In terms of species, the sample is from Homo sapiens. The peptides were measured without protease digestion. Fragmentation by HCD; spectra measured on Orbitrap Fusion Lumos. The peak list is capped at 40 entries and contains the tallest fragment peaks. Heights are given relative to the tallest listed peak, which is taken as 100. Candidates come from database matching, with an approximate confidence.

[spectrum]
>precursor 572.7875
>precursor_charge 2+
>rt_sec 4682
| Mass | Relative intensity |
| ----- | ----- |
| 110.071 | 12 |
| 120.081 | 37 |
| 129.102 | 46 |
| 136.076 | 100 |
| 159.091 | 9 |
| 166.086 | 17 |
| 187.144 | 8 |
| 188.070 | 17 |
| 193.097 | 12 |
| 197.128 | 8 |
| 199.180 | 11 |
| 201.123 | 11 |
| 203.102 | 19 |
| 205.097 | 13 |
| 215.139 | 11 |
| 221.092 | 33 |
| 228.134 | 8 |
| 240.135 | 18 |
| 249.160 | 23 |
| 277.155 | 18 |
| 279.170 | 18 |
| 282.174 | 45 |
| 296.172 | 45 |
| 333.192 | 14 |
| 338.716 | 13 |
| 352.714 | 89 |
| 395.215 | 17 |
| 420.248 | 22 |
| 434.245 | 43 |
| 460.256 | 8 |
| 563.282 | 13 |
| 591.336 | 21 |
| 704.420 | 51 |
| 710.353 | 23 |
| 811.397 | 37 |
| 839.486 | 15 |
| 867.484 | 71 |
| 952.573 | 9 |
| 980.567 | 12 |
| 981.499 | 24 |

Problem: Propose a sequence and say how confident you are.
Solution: YGLTFTEKW [0.99]

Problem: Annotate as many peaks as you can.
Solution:
imm(F): 120.081
imm(Y): 136.076
imm(W): 159.091
a2: 193.097
y1: 205.097
b2: 221.092
y2: 333.192
y4: 563.282
y5: 710.353
y6: 811.397
y8: 981.499